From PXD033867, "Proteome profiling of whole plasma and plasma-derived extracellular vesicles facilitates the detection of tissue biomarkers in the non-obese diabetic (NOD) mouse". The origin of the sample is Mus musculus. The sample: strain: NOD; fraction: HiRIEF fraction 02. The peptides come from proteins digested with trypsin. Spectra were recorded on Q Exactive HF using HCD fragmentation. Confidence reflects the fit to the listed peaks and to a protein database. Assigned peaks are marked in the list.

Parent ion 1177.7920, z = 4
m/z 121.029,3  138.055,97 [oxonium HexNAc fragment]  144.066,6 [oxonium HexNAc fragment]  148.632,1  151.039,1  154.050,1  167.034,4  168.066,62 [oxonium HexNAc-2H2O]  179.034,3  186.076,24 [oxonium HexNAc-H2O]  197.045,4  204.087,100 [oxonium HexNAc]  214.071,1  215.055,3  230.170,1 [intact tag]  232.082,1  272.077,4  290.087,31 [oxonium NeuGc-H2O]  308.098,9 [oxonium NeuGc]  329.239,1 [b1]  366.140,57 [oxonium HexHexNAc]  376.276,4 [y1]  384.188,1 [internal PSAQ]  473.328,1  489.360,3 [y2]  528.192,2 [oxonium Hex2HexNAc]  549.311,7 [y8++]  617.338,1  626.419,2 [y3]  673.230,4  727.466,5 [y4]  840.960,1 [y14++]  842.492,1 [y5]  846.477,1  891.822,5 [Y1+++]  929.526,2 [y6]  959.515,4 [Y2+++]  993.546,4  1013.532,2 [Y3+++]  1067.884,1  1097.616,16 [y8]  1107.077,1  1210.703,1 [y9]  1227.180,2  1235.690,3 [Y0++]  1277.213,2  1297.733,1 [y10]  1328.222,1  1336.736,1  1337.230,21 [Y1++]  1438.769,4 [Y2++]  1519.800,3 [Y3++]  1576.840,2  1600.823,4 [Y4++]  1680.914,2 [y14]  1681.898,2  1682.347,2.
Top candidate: [TMT6plex]-VN[Glycan:HexNAc4Hex5NeuGc2]LSFPSAQSLPASDTHLK[TMT6plex] as its M+1 isotope 0.90
Modifications: a TMT 6/10/11-plex tag on the N-terminus, an N-glycan of composition HexNAc4Hex5NeuGc2 on N2 and a TMT 6/10/11-plex tag on K19
Molecular formula: C189[13C]8H318N32[15N]2O96
Theoretical neutral mass: 4706.1256 Da
Share of listed intensity explained: 90%
Backbone bonds with an ion: 11 of 18
Source protein: Pregnancy zone protein (Pzp, Q61838)
Location: 567-585